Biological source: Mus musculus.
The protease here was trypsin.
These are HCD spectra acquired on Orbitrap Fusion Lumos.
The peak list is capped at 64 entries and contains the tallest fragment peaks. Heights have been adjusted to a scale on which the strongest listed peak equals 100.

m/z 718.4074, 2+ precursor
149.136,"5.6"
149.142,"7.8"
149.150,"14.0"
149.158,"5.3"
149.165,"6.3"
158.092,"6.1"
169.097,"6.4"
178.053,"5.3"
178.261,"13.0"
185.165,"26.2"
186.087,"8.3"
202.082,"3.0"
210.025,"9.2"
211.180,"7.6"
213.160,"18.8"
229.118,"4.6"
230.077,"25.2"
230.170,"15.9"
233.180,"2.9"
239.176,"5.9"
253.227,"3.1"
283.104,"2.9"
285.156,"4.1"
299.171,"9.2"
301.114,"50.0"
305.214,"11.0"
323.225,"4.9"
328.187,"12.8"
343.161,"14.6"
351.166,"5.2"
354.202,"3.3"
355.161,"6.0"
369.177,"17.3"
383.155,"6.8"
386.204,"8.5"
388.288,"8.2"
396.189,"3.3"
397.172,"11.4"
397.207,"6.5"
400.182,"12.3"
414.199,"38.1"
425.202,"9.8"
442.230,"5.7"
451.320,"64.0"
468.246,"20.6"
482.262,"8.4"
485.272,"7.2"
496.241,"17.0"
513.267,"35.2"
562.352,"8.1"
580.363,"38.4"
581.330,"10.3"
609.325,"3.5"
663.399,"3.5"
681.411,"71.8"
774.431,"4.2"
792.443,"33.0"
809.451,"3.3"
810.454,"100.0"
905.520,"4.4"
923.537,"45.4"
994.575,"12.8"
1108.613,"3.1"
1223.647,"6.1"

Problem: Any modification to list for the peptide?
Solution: Yes - a TMTpro tag on K10.

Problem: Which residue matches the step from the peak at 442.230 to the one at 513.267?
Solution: The peaks are 71.037 apart, matching alanine (A) with residue mass 71.037.

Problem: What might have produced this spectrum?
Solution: VLDNAIETEK[+304.2071] - probable

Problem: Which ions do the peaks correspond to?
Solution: [(810.454, "y(4)"), (681.411, "y(3)"), (451.320, "y(1)"), (301.114, "int. DNA"), (923.537, "y(5)"), (580.363, "y(2)"), (414.199, "int. LDNA"), (513.267, "b(5)"), (792.443, "y(4)-18"), (185.165, "a(2)"), (230.077, "int. DN"), (213.160, "b(2)"), (496.241, "b(5)-17"), (343.161, "int. LDN"), (328.187, "b(3)"), (994.575, "y(6)"), (305.214, "intact tag"), (425.202, "b(4)-17"), (299.171, "int. NAI"), (186.087, "int. NA"), (562.352, "y(2)-18"), (485.272, "a(5)"), (158.092, "int. NA-28"), (1223.647, "y(8)"), (442.230, "b(4)"), (229.118, "int. LD"), (905.520, "y(5)-18"), (663.399, "y(3)-18"), (609.325, "b(6)-17"), (1108.613, "y(7)"), (202.082, "int. DN-28")]

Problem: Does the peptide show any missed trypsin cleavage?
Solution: No.

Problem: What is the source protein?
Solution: Spectrin beta chain, non-erythrocytic 1 (Sptbn1, Q62261), residues 293 to 302.